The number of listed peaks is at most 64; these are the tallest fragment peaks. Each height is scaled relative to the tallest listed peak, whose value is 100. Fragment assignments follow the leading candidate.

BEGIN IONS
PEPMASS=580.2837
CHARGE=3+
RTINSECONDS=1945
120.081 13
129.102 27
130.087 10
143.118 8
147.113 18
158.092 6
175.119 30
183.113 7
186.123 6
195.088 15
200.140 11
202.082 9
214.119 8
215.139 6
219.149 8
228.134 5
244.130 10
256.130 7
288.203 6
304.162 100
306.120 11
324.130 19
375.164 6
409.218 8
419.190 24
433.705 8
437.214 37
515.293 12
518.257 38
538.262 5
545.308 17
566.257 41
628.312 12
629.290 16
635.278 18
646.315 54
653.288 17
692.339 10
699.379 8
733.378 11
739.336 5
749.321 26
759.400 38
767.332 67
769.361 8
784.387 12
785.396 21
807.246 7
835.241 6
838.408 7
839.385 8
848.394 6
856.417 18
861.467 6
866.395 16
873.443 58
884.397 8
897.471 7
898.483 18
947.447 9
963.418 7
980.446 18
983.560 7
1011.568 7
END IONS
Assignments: y(2) (304.162), b(7) (767.332), y(7) (873.443), y(5) (646.315), b(5) (566.257), y(4) (518.257), y(6) (759.400), b(4) (437.214), y(1) (175.119), b(7)-H2O (749.321), y(3) (419.190), b(3) (324.130), b(6)-H2O (635.278), b(9) (980.446), y(7)-NH3 (856.417), b(6) (653.288), b(8) (866.395), y(5)-NH3 (629.290), b(2) (195.088), y(5)-H2O (628.312), int. NL-CO (200.140), b(3)-H2O (306.120), int. SN (202.082), a(4) (409.218), b(8)++ (433.705), int. NV (214.119), b(9)-NH3 (963.418), a(8) (838.408), int. NV-CO (186.123), y(1)-NH3 (158.092), b(7)-H2O++ (375.164), b(8)-H2O (848.394), a(7) (739.336), int. NL (228.134), b(10)-H2O++ (538.262)
Possible peptides:
#1 HGEIESNVNLQVDER - 0.99
Monoisotopic mass: 1737.8282 Da | Precursor error: +0.6 ppm | Explained intensity: 72% | Backbone bonds with an ion: 13 of 14 | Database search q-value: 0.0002 | Neutral mass: 1737.829 Da

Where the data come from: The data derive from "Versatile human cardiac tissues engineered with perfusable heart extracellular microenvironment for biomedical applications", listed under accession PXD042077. Species of origin: Sus scrofa domesticus. Recorded for this sample: material: decellularized heart extracellular matrix hydrogel. The peptides result from digestion with trypsin. The measurements used Q Exactive HF as the mass spectrometer and HCD for fragmentation.